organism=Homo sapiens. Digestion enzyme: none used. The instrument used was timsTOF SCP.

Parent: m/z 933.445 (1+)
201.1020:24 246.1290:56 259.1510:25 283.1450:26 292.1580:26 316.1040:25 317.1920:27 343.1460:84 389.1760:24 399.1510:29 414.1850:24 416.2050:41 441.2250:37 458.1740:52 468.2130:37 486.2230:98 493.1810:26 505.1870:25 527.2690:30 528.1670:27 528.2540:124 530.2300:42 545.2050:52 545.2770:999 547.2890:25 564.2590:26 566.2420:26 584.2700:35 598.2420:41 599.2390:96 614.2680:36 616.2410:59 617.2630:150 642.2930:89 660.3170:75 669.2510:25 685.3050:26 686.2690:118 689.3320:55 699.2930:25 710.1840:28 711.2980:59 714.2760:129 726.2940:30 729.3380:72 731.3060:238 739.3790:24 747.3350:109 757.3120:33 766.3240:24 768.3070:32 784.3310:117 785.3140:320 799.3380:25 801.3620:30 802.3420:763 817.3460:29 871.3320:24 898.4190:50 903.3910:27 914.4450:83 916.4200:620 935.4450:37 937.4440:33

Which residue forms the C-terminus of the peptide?
Leucine or isoleucine (L/I).

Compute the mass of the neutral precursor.
The calculation (m/z − 1.00728) × 1 returns 932.438 Da.

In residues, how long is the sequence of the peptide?
A total of 9 residues.

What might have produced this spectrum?
SVSDPMNAL
ID confidence: 0.99
Close rivals: n/a

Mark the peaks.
{"internal PMN": 343.1460, "internal PMNA": 414.1850, "internal DPMN": 458.1740, "b(5)-H2O": 468.2130, "b(5)": 486.2230, "y(5)-NH3": 528.2540, "y(5)": 545.2770, "b(6)": 617.2630, "y(6)-H2O": 642.2930, "b(7)-NH3": 714.2760, "y(7)-H2O": 729.3380, "b(7)": 731.3060, "y(7)": 747.3350, "b(8)-H2O": 784.3310, "b(8)-NH3": 785.3140, "b(8)": 802.3420, "parent-NH3": 916.4200}

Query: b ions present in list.
b5, b6, b7 and b8.